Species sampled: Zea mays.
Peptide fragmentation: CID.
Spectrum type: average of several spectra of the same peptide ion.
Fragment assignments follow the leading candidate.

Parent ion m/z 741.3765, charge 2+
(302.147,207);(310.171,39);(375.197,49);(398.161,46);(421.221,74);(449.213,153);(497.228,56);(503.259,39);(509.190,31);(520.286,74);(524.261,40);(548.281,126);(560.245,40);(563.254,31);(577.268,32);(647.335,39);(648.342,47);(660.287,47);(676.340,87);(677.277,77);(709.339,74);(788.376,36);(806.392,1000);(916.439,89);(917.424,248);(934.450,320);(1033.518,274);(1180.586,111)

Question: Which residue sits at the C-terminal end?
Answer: That is lysine (K).

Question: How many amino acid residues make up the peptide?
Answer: The peptide has 13 residues.

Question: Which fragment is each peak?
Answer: 310.171 = y2 +YK; 524.261 = y4 +DV; 709.339 = y6 +GQ; 806.392 = y7 +P; 934.450 = y8 +Q; 1033.518 = y9 +V; 1180.586 = y10 +F; 647.335 = y11^2 +L; 302.147 = b3 +GML; 449.213 = b4 +F; 548.281 = b5 +V; 676.340 = b6 +Q; 788.376 = y7-18; 916.439 = y8-18; 917.424 = y8-17; 421.221 = a4; 520.286 = a5; 648.342 = a6; 375.197 = internal-FVQ; 398.161 = internal-PGQD; 497.228 = internal-PGQDV; 660.287 = internal-PGQDVY

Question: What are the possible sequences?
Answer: GMLFVQPGQDVYK, confident, 99%

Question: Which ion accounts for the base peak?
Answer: Ion y7 is the peak at m/z 806.392: the last 7 residues (PGQDVYK), charge 1+.

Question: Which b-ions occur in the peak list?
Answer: b3, b4, b5 and b6.

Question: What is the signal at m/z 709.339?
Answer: m/z 709.339 corresponds to y6, i.e. the last 6 residues (GQDVYK), charge 1+.

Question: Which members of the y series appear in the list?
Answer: y2, y4, y6, y7, y8, y9, y10 and y11.